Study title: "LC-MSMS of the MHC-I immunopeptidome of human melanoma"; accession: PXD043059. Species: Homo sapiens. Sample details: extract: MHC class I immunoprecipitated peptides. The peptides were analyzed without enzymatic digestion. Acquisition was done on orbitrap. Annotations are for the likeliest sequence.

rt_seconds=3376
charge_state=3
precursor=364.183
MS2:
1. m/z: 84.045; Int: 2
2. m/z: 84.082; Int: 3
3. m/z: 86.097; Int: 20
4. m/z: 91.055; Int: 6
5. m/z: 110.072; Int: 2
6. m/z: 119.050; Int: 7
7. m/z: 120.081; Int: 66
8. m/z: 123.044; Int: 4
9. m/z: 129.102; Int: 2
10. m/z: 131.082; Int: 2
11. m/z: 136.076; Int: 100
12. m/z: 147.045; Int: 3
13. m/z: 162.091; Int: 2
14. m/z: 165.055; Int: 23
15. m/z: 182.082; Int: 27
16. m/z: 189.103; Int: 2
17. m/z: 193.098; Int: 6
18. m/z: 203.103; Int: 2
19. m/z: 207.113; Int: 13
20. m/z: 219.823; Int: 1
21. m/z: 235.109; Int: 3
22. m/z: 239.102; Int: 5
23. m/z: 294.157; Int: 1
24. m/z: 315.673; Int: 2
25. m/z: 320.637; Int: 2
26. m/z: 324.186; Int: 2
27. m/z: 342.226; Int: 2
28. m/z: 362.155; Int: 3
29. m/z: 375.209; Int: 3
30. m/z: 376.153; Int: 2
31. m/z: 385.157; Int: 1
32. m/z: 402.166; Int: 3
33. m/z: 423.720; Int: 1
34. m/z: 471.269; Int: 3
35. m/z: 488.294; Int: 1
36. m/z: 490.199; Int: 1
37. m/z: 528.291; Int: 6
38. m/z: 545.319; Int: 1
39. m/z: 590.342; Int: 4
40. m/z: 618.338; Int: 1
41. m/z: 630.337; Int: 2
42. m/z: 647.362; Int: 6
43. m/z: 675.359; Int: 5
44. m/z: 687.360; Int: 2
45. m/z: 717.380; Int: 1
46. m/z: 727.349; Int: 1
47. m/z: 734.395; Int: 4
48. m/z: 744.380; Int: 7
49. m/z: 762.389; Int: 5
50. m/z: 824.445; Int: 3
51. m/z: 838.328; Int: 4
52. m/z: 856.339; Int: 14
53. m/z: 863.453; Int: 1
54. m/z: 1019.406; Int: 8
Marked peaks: E-H2O immonium = 84.045; K-NH3 immonium = 84.082; F immonium = 120.081; Y immonium = 136.076; y1 = 182.082; int. FS-CO = 207.113; int. FS = 235.109; y2 = 239.102; b3 = 342.226; b4 = 471.269; a5 = 590.342; b5 = 618.338; b6-H2O = 687.360
Best candidate: RGKEFSFGY, 0.99
Chemical formula: C51H71N13O14
Theoretical neutral mass: 1089.5243 Da
Backbone bonds with an ion: 5 of 8
Protein's organism: Homo sapiens
Neutral mass: 1089.527 Da
Residues the ladder does not order: R1-K3, S6-F7